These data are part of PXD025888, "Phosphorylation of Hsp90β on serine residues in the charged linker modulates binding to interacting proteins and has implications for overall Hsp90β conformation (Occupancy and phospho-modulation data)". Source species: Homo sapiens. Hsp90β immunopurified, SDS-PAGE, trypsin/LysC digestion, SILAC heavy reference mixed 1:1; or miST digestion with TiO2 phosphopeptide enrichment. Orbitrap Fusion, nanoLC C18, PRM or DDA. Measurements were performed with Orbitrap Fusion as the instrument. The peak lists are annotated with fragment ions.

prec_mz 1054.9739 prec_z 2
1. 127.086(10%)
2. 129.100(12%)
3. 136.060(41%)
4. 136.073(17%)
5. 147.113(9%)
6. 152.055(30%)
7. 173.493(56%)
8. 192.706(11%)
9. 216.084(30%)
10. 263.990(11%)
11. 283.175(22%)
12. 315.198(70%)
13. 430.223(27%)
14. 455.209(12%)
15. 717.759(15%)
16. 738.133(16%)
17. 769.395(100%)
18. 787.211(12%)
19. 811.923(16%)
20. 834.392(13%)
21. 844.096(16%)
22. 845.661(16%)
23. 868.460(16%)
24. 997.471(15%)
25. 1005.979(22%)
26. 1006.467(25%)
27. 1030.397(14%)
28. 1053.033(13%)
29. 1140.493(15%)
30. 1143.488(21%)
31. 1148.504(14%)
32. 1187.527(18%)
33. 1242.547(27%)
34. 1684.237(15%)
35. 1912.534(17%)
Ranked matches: unidentified